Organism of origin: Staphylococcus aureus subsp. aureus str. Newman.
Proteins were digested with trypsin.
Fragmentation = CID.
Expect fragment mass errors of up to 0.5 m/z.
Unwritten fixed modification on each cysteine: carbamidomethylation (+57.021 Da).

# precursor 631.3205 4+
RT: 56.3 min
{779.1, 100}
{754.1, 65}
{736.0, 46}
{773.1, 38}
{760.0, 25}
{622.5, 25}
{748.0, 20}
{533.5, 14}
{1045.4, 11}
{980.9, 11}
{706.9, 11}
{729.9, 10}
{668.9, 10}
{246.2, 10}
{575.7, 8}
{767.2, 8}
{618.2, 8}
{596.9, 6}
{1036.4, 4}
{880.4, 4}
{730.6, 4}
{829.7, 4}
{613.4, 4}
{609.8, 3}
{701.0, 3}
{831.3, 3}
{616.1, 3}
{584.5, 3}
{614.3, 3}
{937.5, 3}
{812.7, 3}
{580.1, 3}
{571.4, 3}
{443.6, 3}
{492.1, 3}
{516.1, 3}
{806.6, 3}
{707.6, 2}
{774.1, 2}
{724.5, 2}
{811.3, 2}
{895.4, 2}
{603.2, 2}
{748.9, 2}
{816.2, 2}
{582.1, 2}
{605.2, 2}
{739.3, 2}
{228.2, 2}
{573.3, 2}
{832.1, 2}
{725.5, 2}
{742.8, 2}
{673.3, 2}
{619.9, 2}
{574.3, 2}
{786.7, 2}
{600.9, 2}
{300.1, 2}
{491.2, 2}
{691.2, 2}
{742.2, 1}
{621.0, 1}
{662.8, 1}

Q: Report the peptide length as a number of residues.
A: Number of residues: 23.

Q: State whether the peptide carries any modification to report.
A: Negative.

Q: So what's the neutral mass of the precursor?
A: 2521.253 Da = 4 × (m/z − 1.00728).

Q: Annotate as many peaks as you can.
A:
246.2: y2
668.9: y18(3+)
706.9: y19(3+)
736.0: y20(3+)
779.1: y21(3+)
596.9: b11(2+)
760.0: b21(3+)
729.9: y20-H2O(3+)
603.2: b6-NH3
773.1: y14(2+) or y21-H2O(3+)

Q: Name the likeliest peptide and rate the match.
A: STESNTNQDTNTTKDVIALKDVK
How sure: 99%

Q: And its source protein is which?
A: Uncharacterized protein (NWMN_0364, A0A0H3K685), residues 30 to 52.

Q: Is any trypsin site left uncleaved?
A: The peptide has 2, after K14 and K20.